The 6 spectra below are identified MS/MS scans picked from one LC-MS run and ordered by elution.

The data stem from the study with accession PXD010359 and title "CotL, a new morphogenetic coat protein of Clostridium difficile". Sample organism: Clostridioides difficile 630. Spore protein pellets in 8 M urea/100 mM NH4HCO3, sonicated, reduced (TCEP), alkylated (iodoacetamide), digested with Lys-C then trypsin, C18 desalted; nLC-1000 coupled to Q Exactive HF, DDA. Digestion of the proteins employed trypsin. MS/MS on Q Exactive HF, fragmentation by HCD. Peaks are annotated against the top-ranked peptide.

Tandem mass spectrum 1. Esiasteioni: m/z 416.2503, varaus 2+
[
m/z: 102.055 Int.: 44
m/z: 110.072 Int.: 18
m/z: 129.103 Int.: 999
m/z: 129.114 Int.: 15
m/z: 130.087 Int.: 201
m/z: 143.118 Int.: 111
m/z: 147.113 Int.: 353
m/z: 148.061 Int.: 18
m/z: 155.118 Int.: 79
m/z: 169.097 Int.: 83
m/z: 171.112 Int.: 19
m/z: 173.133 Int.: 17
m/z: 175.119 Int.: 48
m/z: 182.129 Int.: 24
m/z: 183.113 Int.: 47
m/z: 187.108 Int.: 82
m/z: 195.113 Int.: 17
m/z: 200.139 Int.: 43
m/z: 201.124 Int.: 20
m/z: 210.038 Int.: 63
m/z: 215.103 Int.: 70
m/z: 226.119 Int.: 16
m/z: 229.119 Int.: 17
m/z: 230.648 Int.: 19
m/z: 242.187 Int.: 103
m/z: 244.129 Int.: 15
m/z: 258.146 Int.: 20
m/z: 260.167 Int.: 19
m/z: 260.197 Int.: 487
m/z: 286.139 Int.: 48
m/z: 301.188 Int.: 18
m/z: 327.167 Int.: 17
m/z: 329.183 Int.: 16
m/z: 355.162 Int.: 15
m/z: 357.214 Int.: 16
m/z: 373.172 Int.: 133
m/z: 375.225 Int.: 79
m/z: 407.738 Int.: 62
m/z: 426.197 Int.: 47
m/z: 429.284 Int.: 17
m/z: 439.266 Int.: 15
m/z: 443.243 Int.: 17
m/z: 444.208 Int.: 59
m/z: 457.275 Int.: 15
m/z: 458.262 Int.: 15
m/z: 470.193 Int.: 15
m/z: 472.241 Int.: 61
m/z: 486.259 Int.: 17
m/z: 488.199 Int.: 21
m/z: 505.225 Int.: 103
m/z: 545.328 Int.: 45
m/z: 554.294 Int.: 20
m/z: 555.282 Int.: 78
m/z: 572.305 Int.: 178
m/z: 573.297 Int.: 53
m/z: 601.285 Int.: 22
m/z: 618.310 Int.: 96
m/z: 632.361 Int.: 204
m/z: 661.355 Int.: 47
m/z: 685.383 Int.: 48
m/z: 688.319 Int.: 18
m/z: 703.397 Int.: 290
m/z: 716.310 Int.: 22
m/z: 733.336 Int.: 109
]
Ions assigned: [(147.113, "y1 +K"), (260.197, "y2 +L"), (375.225, "y3 +D"), (545.328, "y5 +GI"), (632.361, "y6 +S"), (703.397, "y7 +A"), (200.139, "b2 +KA"), (457.275, "b5 +SGI"), (572.305, "b6 +D"), (685.383, "b7 +L"), (129.103, "y1-18"), (130.087, "y1-17"), (242.187, "y2-18"), (357.214, "y3-18"), (182.129, "b2-18"), (183.113, "b2-17"), (327.167, "b4-17"), (439.266, "b5-18"), (554.294, "b6-18"), (555.282, "b6-17"), (429.284, "a5"), (407.738, "p-17(2+)"), (143.118, "internal GI-28"), (171.112, "internal GI"), (201.124, "internal ID-28"), (229.119, "internal ID"), (258.146, "internal SGI"), (286.139, "internal GID"), (329.183, "internal ASGI"), (373.172, "internal SGID")]
Peptide matches:
- KASGIDLK | high
Precursor mass error: -0.1 ppm
Taxon: Clostridioides difficile
Residues whose order the peaks leave open: G4-I5

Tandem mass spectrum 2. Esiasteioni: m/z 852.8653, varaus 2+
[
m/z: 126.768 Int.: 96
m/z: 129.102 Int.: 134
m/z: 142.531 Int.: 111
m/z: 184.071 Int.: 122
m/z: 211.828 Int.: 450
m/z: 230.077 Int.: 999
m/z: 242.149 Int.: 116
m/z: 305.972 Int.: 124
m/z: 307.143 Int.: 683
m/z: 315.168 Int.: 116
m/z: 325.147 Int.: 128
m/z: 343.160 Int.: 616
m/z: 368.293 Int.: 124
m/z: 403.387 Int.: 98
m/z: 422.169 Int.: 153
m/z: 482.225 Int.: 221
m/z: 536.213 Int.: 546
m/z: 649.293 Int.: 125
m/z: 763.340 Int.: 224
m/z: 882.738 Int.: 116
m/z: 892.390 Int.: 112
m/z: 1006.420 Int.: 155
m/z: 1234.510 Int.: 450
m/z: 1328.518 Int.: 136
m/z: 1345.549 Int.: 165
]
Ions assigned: [(307.143, "y2 +C(cam)K"), (422.169, "y3 +D"), (536.213, "y4 +N"), (649.293, "y5 +I"), (763.340, "y6 +N"), (892.390, "y7 +E"), (1006.420, "y8 +N"), (1234.510, "y10 +NN"), (230.077, "b2 +ND"), (343.160, "b3 +I"), (129.102, "y1-18"), (1345.549, "y11-17"), (325.147, "b3-18"), (315.168, "a3"), (242.149, "internal IQ")]
Peptide matches:
- NDIQNNNENINDC(cam)K | high
Precursor mass error: -0.5 ppm
Taxon: Clostridioides difficile
Residues whose order the peaks leave open: N1-D2, C13-K14

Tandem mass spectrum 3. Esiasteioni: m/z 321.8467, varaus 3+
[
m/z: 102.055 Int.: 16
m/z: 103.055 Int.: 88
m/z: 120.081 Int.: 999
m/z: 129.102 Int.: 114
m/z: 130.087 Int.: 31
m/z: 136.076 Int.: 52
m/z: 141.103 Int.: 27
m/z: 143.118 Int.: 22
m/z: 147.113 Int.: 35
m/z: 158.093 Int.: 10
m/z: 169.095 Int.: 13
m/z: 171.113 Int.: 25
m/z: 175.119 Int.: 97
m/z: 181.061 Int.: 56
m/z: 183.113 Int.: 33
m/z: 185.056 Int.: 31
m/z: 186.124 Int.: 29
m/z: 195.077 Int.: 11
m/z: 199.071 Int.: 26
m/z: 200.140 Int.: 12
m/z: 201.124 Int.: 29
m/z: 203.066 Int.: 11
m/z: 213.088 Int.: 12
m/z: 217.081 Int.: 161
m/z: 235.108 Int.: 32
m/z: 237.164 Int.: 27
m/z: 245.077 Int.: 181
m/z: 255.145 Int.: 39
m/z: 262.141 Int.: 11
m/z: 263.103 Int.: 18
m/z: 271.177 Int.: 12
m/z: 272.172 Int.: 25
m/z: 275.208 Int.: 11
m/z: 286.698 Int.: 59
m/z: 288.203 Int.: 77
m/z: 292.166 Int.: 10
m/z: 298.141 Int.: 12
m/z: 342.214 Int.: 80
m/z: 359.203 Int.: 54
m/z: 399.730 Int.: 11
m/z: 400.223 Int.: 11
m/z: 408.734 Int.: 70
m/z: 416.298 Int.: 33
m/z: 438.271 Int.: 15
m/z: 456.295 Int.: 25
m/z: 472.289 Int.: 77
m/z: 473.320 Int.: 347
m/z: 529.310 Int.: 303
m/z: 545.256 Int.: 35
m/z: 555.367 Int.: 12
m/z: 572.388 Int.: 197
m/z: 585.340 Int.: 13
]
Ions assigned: [(175.119, "y1 +R"), (288.203, "y2 +L"), (416.298, "y3 +K"), (473.320, "y4 +G"), (237.164, "y4(2+)"), (572.388, "y5 +V"), (286.698, "y5(2+)"), (408.734, "y7(2+) +DE"), (263.103, "b2 +FD"), (158.093, "y1-17"), (271.177, "y2-17"), (200.140, "y3-17(2+)"), (456.295, "y4-17"), (555.367, "y5-17"), (342.214, "y6-18(2+)"), (399.730, "y7-18(2+)"), (400.223, "y7-17(2+)"), (235.108, "a2"), (186.124, "internal GK"), (217.081, "internal DE-28"), (245.077, "internal DE"), (102.055, "E immonium"), (120.081, "F immonium")]
Peptide matches:
- FDEVGKLR | high
Precursor mass error: -0.3 ppm
Taxon: Clostridioides difficile
Residues whose order the peaks leave open: none

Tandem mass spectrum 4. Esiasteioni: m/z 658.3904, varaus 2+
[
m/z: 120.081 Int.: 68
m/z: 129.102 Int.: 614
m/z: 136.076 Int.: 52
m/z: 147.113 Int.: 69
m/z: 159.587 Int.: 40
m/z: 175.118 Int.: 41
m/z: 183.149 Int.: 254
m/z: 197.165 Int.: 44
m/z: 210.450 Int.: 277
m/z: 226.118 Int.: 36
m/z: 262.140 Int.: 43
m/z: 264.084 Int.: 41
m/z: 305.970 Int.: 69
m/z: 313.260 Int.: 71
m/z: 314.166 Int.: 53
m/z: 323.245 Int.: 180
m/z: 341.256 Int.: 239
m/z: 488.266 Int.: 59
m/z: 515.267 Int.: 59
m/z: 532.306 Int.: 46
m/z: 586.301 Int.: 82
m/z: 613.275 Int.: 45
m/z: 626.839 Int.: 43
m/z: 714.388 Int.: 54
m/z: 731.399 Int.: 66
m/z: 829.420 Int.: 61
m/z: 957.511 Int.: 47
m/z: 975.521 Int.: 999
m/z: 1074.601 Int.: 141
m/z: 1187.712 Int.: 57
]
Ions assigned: [(147.113, "y1 +K"), (262.140, "y2 +D"), (532.306, "y5 +AAK"), (731.399, "y7 +AQ"), (975.521, "y9 +PF"), (488.266, "y9(2+)"), (1074.601, "y10 +V"), (341.256, "b3 +KLV"), (129.102, "y1-18"), (714.388, "y7-17"), (957.511, "y9-18"), (323.245, "b3-18"), (313.260, "a3"), (586.301, "internal PFAQAA"), (120.081, "F immonium")]
Peptide matches:
- KLVPFAQAAKDK | high
Precursor mass error: +0.2 ppm
Taxon: Clostridioides difficile
Residues whose order the peaks leave open: K1-L2, P4-F5, A6-Q7, A8-K10

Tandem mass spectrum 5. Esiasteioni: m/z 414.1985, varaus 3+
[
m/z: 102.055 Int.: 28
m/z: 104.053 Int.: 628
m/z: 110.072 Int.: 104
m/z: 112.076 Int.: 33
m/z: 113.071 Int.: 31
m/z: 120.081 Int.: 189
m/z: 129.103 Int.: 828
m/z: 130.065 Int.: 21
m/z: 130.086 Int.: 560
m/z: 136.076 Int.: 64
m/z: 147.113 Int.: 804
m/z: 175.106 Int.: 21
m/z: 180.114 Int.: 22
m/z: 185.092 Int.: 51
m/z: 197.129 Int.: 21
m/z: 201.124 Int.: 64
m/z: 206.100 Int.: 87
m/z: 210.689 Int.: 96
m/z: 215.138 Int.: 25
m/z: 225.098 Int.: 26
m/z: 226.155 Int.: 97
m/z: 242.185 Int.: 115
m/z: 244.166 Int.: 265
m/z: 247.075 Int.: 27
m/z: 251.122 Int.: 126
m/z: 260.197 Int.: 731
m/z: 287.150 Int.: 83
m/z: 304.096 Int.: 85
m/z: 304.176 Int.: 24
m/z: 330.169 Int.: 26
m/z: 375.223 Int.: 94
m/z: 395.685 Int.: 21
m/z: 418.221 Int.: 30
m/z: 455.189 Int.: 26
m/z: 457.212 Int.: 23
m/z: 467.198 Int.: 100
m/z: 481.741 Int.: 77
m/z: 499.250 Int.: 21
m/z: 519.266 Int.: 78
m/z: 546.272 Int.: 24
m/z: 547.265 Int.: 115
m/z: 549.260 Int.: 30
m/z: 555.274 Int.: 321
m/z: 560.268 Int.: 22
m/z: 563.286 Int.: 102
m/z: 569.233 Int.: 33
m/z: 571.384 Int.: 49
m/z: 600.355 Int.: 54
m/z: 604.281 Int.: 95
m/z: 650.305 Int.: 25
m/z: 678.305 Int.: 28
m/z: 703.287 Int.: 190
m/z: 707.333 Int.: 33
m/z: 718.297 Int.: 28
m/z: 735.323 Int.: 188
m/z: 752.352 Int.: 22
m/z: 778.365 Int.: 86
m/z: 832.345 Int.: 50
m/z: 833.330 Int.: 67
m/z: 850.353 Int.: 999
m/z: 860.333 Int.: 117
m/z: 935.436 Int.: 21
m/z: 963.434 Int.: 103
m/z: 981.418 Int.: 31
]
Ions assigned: [(147.113, "y1 +K"), (260.197, "y2 +L"), (375.223, "y3 +D"), (563.286, "y5 +GM"), (481.741, "y8(2+) +RNE"), (555.274, "y9(2+) +F"), (549.260, "b4"), (678.305, "b5 +E"), (735.323, "b6 +G"), (129.103, "y1-18"), (130.086, "y1-17"), (242.185, "y2-18"), (546.272, "y9-18(2+)"), (718.297, "b6-17"), (251.122, "a2"), (650.305, "a5"), (707.333, "a6"), (247.075, "internal MD"), (304.096, "internal GMD"), (304.176, "internal FR"), (418.221, "internal FRN"), (457.212, "internal RNEG"), (547.265, "internal FRNE"), (102.055, "E immonium"), (104.053, "M immonium"), (120.081, "F immonium")]
Peptide matches:
- MFRNEGMDLK | high
Precursor mass error: -0.3 ppm
Taxon: Clostridioides difficile
Residues whose order the peaks leave open: R3-N4

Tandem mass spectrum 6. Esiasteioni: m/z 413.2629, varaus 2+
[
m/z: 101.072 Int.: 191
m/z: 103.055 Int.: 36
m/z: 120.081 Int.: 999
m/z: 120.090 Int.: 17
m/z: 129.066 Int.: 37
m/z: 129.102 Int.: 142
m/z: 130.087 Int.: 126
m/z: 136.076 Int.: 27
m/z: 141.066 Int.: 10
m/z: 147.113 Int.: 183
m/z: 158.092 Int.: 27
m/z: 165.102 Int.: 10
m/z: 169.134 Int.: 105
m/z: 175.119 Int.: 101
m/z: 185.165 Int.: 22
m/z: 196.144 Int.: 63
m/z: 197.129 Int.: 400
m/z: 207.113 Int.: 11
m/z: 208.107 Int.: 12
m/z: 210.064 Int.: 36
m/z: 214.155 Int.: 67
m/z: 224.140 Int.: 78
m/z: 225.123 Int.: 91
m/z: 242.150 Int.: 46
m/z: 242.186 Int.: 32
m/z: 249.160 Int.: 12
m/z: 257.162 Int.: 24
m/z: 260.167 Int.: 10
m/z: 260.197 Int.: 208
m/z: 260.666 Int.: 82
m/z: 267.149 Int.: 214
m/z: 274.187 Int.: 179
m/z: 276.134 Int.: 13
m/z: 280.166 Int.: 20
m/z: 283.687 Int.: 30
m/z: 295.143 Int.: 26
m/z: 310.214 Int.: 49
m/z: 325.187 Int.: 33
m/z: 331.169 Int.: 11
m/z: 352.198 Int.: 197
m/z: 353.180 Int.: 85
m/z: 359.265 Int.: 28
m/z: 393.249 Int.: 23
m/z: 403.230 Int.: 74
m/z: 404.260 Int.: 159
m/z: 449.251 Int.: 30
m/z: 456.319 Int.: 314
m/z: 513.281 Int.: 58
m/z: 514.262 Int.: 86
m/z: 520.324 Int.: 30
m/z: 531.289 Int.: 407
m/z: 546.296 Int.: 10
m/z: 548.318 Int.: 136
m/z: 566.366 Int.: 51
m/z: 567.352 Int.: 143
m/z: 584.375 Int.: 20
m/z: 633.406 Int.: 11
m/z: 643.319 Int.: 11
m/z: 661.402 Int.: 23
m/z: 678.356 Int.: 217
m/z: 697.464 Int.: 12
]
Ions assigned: [(147.113, "y1 +K"), (260.197, "y2 +I"), (359.265, "y3 +V"), (456.319, "y4 +P"), (584.375, "y5 +Q"), (697.464, "y6 +L"), (242.150, "b2 +QL"), (129.102, "y1-18"), (130.087, "y1-17"), (242.186, "y2-18"), (567.352, "y5-17"), (224.140, "b2-18"), (225.123, "b2-17"), (352.198, "b3-18"), (353.180, "b3-17"), (449.251, "b4-18"), (548.318, "b5-18"), (661.402, "b6-18"), (101.072, "a1"), (214.155, "a2"), (404.260, "p-18(2+)"), (310.214, "internal PVI"), (325.187, "internal QPV")]
Peptide matches:
- QLQPVIK | high
Precursor mass error: -0.9 ppm
Taxon: Clostridioides difficile
Residues whose order the peaks leave open: none